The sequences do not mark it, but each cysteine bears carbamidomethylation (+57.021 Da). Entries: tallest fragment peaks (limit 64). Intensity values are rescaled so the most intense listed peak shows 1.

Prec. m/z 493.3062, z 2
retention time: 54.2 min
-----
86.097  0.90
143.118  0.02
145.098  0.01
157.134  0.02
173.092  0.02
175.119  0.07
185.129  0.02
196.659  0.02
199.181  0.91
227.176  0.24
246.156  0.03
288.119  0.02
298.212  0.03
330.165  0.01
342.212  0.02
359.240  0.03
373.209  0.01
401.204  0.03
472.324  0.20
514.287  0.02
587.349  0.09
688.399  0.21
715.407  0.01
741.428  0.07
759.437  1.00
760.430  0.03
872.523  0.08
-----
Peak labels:
175.119 → y1
246.156 → y2
688.399 → y6
759.437 → y7
872.523 → y8
227.176 → b2
298.212 → b3
741.428 → y7-H2O
199.181 → a2
157.134 → internal IA-CO
185.129 → internal IA
288.119 → internal ESA
330.165 → internal IES
401.204 → internal IESA
86.097 → imm. L/I
Candidate: LIALIESAR
Posterior probability: 0.98
Calculated monoisotopic mass: 984.5968 Da
Mass error: +1.1 ppm
Backbone bonds with an ion: 5 of 8
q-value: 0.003

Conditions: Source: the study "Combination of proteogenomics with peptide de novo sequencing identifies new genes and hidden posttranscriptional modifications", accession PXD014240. Sampled organism(s): Sordaria macrospora. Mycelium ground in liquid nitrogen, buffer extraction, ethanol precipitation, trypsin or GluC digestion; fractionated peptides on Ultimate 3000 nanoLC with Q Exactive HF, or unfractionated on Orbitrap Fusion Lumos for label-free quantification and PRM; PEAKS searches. Sample details: strain: R19027 (wild type); genotype: wild type; genome: PRJNA391581; material: mycelium; time: 7 days; medium: BMM liquid medium; method: trypsin digestion, pH 8. The peptides result from digestion with trypsin.